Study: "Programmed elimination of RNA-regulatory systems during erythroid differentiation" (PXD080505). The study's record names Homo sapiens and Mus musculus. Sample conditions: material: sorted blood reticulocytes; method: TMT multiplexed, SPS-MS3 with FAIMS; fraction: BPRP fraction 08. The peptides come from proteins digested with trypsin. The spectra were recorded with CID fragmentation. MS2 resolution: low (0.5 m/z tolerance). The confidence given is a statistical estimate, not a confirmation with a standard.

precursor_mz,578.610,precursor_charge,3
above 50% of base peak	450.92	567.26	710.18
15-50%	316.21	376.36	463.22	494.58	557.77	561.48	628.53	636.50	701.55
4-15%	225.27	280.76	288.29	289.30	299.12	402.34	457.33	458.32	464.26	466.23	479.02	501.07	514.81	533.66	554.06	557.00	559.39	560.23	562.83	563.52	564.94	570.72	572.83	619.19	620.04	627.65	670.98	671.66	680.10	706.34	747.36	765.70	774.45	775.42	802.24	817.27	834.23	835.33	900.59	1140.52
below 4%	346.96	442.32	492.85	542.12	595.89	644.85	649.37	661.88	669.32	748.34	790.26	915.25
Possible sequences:
1. WEYMHSPPENSK(tmt): 0.99
Formula: C75[13C]4H113N18[15N]O23S
Calculated monoisotopic mass: 1732.8082 Da
Intensity explained: 54%
Bonds covered: 11 of 11
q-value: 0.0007
Source protein: Oxygen-dependent coproporphyrinogen-III oxidase, mitochondrial (Cpox, P36552)
Location: 416-427
Organism: Mus musculus
Measured neutral mass: 1732.808 Da
Marked peaks: 710.18 y10²⁺; 450.92 y6²⁺; 376.36 y1; 463.22 y2; 316.21 b2; 494.58 y7²⁺; 628.53 y9²⁺; 636.50 b10²⁺; 562.83 y8²⁺; 570.72 b9-H2O²⁺ or b9-NH3²⁺; 289.30 y3²⁺; 670.98 b11-H2O²⁺; 774.45 y11²⁺; 572.83 parent-H2O³⁺; 402.34 y5²⁺; 706.34 y4; 834.23 b6; 559.39 y3-H2O; 514.81 b8²⁺; 900.59 y6; 466.23 b7²⁺; 747.36 b5; 464.26 y2 isotope; 835.33 b6 isotope